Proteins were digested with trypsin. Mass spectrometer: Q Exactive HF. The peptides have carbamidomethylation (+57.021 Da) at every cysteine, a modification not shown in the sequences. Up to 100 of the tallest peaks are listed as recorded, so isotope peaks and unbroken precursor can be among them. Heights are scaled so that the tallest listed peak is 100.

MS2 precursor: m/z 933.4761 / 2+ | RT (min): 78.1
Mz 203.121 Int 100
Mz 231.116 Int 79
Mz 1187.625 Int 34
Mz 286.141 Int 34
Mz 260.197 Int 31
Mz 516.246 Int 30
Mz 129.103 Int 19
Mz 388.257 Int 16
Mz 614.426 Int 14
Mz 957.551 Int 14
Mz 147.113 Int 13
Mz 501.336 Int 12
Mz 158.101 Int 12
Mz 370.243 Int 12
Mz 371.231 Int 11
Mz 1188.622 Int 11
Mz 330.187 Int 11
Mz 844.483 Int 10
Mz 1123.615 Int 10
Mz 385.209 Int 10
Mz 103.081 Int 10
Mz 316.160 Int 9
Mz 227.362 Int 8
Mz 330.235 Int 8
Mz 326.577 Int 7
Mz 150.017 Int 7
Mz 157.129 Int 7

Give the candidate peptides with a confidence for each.
MVVDAVM[Oxidation]M[Oxidation]LDDLLQLK 0.99

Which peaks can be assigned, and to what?
203.121 (a2), 231.116 (b2), 286.141 (internal VDA), 260.197 (y2), 516.246 (b5), 129.103 (y1-18), 388.257 (y3), 614.426 (y5), 957.551 (y8), 147.113 (y1), 501.336 (y4), 370.243 (y3-18), 371.231 (y3-17), 330.187 (b3), 844.483 (y7), 385.209 (internal VVDA)

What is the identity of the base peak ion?
The annotation at m/z 203.121 is a2, which stands for the first 2 residues (MV), charge 1+, minus CO.

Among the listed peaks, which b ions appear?
b2, b3 and b5.

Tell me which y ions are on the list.
y1, y2, y3, y4, y5, y7 and y8.